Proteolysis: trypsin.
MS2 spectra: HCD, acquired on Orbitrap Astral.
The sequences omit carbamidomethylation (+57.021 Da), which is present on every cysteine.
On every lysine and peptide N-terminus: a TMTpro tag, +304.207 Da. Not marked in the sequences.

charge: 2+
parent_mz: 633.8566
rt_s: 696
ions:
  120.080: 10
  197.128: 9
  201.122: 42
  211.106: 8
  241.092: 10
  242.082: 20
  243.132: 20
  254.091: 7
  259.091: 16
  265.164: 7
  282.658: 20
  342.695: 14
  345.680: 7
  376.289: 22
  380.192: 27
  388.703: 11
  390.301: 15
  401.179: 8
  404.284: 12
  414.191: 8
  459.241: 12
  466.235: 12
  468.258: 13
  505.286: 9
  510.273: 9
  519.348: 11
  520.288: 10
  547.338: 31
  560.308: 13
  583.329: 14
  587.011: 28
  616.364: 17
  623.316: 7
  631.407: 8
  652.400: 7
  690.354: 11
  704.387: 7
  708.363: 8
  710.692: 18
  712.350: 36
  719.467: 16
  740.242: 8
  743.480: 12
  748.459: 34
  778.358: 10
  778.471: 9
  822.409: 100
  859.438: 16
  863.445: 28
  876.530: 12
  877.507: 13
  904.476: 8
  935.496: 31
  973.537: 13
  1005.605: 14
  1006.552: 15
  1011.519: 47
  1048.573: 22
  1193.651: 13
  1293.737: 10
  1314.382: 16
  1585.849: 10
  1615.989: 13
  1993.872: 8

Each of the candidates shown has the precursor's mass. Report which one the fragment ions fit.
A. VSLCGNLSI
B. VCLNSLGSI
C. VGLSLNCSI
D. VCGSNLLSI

VCGSNLLSI, labeled D. Matched b and y ions by option: 4 for A, 3 for B, 3 for C and 6 for D.

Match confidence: highly likely
Assigned peaks: 201.122 [y2-H2O] | 376.289 [a1] | 404.284 [b1] | 690.354 [b4-H2O] | 708.363 [b4] | 822.409 [b5] | 863.445 [y8] | 935.496 [b6] | 1048.573 [b7]